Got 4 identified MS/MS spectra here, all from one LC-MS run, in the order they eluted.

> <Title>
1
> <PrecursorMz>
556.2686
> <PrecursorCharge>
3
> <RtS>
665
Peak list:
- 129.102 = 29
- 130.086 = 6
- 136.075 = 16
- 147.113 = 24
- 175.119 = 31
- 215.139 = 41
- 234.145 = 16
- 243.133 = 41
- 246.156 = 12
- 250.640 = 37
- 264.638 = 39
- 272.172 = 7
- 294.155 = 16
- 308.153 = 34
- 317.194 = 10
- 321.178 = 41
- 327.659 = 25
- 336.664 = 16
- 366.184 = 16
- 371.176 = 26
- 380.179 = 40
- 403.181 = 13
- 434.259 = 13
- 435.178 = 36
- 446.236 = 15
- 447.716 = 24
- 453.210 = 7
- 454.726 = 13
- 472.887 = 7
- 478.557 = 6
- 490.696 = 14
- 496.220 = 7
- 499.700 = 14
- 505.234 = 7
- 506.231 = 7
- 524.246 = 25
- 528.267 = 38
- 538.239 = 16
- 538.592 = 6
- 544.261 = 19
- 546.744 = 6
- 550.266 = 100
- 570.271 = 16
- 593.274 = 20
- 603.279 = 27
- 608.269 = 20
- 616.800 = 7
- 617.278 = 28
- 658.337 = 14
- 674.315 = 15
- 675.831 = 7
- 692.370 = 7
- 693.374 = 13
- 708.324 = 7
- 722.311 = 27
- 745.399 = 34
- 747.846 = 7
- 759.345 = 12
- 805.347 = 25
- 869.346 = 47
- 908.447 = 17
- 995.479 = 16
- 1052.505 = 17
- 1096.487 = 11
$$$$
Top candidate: RFSHSGSYSSHISSK (99%)
Measured neutral mass: 1665.784 Da
Peak annotations: 147.113 y1 +K | 234.145 y2 +S | 321.178 y3 +S | 434.259 y4 +I | 908.447 y8 | 454.726 y8^2 | 995.479 y9 +S | 1052.505 y10 +G | 570.271 y11^2 +S | 528.267 b4 | 264.638 b4^2 | 308.153 b5^2 +S | 336.664 b6^2 +G | 759.345 b7 +S | 380.179 b7^2 | 505.234 b9^2 +YS | 1096.487 b10 +S | 617.278 b11^2 +H | 129.102 y1-H2O | 130.086 y1-NH3 | 327.659 b6-H2O^2 | 371.176 b7-H2O^2 | 496.220 b9-H2O^2 | 608.269 b11-H2O^2 | 708.324 b13-H2O^2 | 550.266 p-H2O^3 | 136.075 immonium Y

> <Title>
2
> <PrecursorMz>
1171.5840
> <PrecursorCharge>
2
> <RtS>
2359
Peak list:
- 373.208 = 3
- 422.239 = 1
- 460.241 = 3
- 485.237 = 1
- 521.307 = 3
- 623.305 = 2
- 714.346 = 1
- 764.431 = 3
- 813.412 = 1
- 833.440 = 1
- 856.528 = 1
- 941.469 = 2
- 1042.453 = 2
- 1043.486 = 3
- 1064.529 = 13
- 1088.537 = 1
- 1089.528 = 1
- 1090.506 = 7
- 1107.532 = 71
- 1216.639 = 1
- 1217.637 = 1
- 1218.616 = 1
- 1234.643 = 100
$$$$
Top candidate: [Carbamyl]-TENDHINLKVAGQDGSVVQFK (90%)
Measured neutral mass: 2341.153 Da
Peak annotations: 422.239 y3 +QFK | 521.307 y4 +V | 764.431 y7 +GSV | 1064.529 y10 +GQD | 1234.643 y12 +VA | 1216.639 y12-H2O | 1089.528 b20-H2O^2 | 1217.637 y12-H2O isotope

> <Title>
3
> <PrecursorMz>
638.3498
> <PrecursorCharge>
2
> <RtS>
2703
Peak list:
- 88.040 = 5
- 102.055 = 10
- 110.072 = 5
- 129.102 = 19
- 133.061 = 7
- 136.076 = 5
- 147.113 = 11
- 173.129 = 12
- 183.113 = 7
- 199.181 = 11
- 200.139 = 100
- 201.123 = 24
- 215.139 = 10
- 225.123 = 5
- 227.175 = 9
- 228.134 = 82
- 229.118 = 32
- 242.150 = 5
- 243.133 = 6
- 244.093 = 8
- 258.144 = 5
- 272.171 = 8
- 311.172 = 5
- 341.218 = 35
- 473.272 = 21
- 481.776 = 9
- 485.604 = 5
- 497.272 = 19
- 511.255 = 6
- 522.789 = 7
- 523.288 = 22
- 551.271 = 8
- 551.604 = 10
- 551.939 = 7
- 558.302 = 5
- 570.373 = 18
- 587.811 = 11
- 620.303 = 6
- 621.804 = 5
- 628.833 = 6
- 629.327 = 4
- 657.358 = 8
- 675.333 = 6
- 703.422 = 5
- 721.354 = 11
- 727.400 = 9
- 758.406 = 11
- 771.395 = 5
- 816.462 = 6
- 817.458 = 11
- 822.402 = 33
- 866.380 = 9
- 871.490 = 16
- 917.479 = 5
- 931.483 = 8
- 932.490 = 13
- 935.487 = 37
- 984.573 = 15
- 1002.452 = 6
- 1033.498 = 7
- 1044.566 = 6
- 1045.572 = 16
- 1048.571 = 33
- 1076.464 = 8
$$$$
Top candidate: NIILTTM[Oxidation]PAGTK (90%)
Measured neutral mass: 1274.685 Da
Peak annotations: 147.113 y1 +K | 473.272 y5 | 620.303 y6 +M[Oxidation] | 721.354 y7 +T | 822.402 y8 +T | 935.487 y9 +L | 1048.571 y10 +I | 228.134 b2 +NI | 341.218 b3 +I | 129.102 y1-H2O | 657.358 y7-CH4SO | 758.406 y8-CH4SO | 871.490 y9-CH4SO | 917.479 y9-H2O | 984.573 y10-CH4SO | 200.139 a2 | 199.181 int(II-CO) | 215.139 int(LT) | 227.175 int(II)

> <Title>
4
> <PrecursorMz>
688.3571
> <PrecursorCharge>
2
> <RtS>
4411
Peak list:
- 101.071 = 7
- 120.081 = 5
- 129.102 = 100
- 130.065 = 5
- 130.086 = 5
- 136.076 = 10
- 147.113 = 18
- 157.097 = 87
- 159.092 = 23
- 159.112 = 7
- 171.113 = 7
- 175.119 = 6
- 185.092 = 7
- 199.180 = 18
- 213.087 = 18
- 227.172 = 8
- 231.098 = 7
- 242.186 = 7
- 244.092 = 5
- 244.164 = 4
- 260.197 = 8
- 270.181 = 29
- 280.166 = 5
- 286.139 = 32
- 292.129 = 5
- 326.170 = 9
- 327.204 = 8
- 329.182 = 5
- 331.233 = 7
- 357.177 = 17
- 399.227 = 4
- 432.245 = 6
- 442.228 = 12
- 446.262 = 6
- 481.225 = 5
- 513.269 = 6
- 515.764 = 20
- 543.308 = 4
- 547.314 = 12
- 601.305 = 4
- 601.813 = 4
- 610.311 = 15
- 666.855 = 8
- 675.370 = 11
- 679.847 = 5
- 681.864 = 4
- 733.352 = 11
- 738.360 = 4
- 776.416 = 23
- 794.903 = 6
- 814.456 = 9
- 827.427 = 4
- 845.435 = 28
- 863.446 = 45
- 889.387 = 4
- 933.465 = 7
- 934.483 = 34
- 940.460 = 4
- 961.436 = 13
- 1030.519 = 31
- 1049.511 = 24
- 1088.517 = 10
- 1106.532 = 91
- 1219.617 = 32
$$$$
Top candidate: [Carbamyl]-IIGDASTQTDALK (99%)
Measured neutral mass: 1374.700 Da
Peak annotations: 147.113 y1 +K | 260.197 y2 +L | 331.233 y3 +A | 446.262 y4 +D | 547.314 y5 +T | 675.370 y6 +Q | 776.416 y7 +T | 863.446 y8 +S | 934.483 y9 +A | 1049.511 y10 +D | 1106.532 y11 +G | 1219.617 y12 +I | 610.311 y12^2 | 157.097 b1 +[Carbamyl]-I | 270.181 b2 +I | 327.204 b3 +G | 442.228 b4 +D | 513.269 b5 +A | 130.086 y1-NH3 | 329.182 y6-H2O^2 | 845.435 y8-H2O | 1088.517 y11-H2O | 601.305 y12-H2O^2 | 129.102 a1 | 242.186 a2 | 679.847 p-NH3^2 | 171.113 int(IG) | 244.092 int(GDA) | 286.139 int(IGD) | 357.177 int(IGDA) | 101.071 immonium Q | 601.813 y12-H2O^2 isotope

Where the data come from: Sampled organism(s): Homo sapiens. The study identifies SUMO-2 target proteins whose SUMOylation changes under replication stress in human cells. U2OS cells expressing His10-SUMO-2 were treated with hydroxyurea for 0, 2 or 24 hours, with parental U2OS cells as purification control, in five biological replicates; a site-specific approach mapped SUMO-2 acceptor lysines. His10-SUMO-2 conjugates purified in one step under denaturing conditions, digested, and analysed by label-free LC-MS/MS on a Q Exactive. Sample conditions: strain: U2OS; treatment: untreated; time: 0 h; extract: His10-SUMO-2 conjugate purification (denaturing). Digested with trypsin. Peptides were fragmented with HCD.